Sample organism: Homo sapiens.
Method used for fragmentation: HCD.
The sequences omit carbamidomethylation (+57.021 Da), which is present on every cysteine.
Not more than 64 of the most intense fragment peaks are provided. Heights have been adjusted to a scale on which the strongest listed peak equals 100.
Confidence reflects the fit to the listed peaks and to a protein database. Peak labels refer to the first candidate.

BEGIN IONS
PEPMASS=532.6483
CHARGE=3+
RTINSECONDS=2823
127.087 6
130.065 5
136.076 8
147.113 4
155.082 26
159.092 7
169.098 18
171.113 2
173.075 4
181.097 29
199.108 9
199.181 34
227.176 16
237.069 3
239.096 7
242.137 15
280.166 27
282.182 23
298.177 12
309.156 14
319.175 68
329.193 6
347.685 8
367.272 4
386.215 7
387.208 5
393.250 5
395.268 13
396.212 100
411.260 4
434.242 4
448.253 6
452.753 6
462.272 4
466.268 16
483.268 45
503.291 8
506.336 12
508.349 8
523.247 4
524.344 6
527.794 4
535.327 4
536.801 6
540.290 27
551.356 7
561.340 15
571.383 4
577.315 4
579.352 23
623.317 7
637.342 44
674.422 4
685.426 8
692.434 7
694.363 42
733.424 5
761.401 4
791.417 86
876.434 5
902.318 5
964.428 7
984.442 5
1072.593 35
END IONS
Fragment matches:
* 127.087 = int. PG-CO
* 155.082 = int. PG
* 169.098 = int. PA
* 171.113 = int. PT-CO
* 181.097 = int. PT-H2O
* 199.108 = int. PT
* 199.181 = a2
* 227.176 = b2
* 242.137 = y5^2+
* 280.166 = int. PTV-H2O
* 282.182 = int. PAL
* 298.177 = int. PTV
* 309.156 = int. PGPG
* 319.175 = y7^2+
* 329.193 = y3
* 347.685 = y8^2+
* 386.215 = y4
* 396.212 = y9^2+
* 411.260 = int. LPTV
* 452.753 = y10^2+
* 466.268 = int. PTVPA
* 483.268 = y5
* 506.336 = b5-H2O
* 524.344 = b5
* 536.801 = y12^2+
* 540.290 = y6
* 579.352 = int. PTVPAL
* 637.342 = y7
* 674.422 = b7-H2O
* 692.434 = b7
* 694.363 = y8
* 791.417 = y9
* 1072.593 = y12
Call: ILPTVPALPGPGPGPGR
Est. probability: 0.99
Modifications: none
Molecular formula: C74H122N20O19
Calculated monoisotopic mass: 1594.9195 Da
Share of listed intensity explained: 81%
Organism: Homo sapiens